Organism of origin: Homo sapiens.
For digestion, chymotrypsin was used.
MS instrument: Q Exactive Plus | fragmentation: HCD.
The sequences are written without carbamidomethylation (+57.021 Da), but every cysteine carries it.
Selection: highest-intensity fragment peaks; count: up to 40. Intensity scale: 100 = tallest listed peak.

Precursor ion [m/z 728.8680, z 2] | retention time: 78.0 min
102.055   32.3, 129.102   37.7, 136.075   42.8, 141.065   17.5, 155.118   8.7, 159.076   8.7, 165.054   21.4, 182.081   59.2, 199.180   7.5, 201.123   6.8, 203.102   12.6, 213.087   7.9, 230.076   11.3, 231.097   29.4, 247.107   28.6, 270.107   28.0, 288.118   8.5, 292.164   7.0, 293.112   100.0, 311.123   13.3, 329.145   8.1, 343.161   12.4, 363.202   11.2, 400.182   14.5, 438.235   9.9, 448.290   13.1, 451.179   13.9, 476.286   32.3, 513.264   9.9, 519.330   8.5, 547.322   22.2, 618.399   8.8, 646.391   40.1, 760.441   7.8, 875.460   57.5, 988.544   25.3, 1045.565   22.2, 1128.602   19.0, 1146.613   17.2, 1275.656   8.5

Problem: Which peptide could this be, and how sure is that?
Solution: KYAIAVNDLGTEY
Reliability: 0.99
Other contenders: none

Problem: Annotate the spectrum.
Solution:
y_1	182.081
y_2	311.123
b_2	292.164
b_3	363.202
b_4	476.286
b_5	547.322
b_6	646.391
b_8	875.460
b_8²⁺	438.235
b_9	988.544
b_10	1045.565
b_11	1146.613
b_12	1275.656
y_2-H2O	293.112
y_4-H2O	451.179
b_11-H2O	1128.602
a_4	448.290
a_5	519.330
a_6	618.399
int. GT-H2O	141.065
int. GT	159.076
int. TE-CO	203.102
int. TE-H2O	213.087
int. ND	230.076
int. TE	231.097
int. GTE-H2O	270.107
int. GTE	288.118
int. VND	329.145
int. NDL	343.161
int. AVND	400.182
imm. E	102.055
imm. Y	136.075